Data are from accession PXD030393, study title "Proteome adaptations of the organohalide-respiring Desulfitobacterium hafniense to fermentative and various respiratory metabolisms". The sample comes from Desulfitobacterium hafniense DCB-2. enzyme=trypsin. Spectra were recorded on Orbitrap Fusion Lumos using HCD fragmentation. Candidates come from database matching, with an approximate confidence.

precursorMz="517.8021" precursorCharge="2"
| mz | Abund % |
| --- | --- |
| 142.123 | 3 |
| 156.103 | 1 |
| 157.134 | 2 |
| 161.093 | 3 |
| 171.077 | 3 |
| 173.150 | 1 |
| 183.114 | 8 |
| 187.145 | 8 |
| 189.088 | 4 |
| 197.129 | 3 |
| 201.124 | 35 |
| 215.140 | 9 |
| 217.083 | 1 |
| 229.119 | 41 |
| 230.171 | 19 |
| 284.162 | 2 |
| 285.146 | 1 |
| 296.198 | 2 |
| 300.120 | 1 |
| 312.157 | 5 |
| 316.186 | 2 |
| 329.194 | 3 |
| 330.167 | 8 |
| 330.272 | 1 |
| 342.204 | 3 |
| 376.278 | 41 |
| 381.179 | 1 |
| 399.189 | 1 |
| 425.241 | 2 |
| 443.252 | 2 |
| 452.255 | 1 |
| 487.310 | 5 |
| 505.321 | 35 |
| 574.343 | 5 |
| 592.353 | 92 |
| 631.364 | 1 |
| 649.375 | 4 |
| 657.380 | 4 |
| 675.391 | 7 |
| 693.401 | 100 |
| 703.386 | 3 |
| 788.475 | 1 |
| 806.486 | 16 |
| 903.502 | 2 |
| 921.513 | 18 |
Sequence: IDITSEK[TMT6plex]
Conf.: 0.99
PTMs: a TMT 6/10/11-plex tag on K7; Error: +3.7 ppm; Bonds covered: 6 of 6; Protein: Putative cell wall binding repeat 2-containing protein (Dhaf_4483, B8FWI6); Measured neutral mass: 1033.590 Da; Residues whose order the peaks leave open: none
Fragment ions:
376.278 → y_1
505.321 → y_2
592.353 → y_3
693.401 → y_4
806.486 → y_5
921.513 → y_6
229.119 → b_2
342.204 → b_3
443.252 → b_4
487.310 → y_2-H2O
574.343 → y_3-H2O
675.391 → y_4-H2O
788.475 → y_5-H2O
903.502 → y_6-H2O
452.255 → y_6-H2O++
425.241 → b_4-H2O
201.124 → a_2
161.093 → int. TS-CO
171.077 → int. TS-H2O
187.145 → int. IT-CO
189.088 → int. TS
197.129 → int. IT-H2O
215.140 → int. IT
217.083 → int. SE
312.157 → int. DIT-H2O
330.167 → int. DIT
230.171 → whole tag